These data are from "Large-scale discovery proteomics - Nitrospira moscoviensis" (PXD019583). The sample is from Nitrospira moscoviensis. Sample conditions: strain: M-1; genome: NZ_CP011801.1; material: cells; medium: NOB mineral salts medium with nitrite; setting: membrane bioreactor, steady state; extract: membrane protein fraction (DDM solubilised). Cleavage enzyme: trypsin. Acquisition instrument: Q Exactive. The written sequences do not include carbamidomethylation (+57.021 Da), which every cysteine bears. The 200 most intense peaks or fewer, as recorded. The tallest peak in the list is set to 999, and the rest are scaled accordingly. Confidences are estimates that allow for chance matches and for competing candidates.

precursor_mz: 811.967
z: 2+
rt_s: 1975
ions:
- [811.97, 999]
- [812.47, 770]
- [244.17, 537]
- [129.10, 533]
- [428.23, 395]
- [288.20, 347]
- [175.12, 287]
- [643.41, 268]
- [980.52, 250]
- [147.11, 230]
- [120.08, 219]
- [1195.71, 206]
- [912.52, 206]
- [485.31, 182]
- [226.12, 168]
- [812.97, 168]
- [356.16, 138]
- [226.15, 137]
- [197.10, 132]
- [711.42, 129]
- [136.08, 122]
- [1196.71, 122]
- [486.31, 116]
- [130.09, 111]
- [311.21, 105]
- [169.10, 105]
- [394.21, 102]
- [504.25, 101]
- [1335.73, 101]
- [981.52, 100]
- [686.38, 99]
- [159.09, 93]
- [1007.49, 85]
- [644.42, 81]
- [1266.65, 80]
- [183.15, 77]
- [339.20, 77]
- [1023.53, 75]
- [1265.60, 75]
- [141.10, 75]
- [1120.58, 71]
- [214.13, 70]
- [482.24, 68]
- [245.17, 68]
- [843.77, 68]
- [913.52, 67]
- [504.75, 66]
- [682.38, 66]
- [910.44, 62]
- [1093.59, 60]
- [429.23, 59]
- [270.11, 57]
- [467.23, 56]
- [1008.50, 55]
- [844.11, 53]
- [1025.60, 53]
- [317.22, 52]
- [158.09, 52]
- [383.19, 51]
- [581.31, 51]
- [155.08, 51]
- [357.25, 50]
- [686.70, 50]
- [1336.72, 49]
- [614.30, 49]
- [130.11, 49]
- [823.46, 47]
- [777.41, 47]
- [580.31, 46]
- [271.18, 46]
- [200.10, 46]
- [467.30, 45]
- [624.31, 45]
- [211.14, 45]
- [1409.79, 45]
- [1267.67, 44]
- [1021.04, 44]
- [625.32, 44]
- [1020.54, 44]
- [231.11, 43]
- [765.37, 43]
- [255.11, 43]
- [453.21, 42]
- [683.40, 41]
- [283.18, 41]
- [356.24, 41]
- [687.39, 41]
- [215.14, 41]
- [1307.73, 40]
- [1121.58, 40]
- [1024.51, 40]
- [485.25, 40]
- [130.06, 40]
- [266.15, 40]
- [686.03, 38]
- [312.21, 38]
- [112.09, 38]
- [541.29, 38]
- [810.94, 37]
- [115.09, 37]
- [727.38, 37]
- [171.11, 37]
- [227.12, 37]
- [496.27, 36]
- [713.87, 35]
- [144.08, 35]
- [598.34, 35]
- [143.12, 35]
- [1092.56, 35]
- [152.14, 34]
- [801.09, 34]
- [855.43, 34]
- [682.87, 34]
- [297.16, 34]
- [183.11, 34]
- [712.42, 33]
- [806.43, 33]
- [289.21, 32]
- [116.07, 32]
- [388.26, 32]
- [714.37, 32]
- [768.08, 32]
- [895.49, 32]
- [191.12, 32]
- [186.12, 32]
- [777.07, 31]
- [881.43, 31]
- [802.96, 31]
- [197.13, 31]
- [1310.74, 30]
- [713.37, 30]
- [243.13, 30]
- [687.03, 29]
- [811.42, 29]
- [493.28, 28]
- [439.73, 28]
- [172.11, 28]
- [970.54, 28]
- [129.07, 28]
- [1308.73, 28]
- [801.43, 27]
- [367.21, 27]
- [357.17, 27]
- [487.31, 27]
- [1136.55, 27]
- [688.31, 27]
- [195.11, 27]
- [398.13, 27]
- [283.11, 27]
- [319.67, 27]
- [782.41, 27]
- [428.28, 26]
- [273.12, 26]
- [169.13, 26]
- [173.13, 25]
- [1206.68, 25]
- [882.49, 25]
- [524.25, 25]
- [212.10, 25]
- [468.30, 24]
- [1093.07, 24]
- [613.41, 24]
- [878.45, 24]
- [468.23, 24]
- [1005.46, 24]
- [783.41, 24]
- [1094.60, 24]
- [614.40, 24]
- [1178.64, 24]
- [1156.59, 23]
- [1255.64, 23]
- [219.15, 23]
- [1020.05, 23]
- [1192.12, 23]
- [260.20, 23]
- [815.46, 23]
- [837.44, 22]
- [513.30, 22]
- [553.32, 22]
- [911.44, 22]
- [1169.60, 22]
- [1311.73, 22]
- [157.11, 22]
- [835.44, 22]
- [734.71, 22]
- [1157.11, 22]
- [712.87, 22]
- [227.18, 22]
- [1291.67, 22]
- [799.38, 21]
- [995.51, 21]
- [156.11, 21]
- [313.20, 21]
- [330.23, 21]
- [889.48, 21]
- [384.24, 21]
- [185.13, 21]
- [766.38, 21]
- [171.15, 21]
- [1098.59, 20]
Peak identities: 112.09 Imm-R-17, 157.11 y1-18, 158.09 y1-17, 175.12 y1, 197.10 b2-17, 214.13 b2, 270.11 PGD internal, 271.18 y2-17, 288.20 y2, 289.21 y2 iso1, 313.20 b3, 383.19 LPGD internal, 428.23 b4, 429.23 b4 iso1, 485.25 b5, 581.31 b6-17, 598.34 b6, 625.32 PGDLLE internal, 643.41 y5, 644.42 y5 iso1, 711.42 b7, 712.42 b7 iso1, 802.96 precursor-18^2, 811.97 precursor^2, 812.47 precursor^2 iso1, 812.97 precursor^2 iso2, 815.46 y7, 895.49 y8-17, 912.52 y8, 913.52 y8 iso1, 980.52 b10, 981.52 b10 iso1, 1025.60 y9, 1093.59 b11, 1094.60 b11 iso1, 1195.71 y11, 1196.71 y11 iso1, 1206.68 b12, 1310.74 y12, 1335.73 b13
Best match: GRVDGLLPGDLLELR
How sure: 0.99
Not ruled out: none
Molecular formula: C71H123N21O22 | Matched intensity: 40% | Bond coverage: 12 of 14 | Organism: Nitrospira moscoviensis | Measured neutral mass: 1621.919 Da | Stretches of unproven order: G1-R2, G9-D10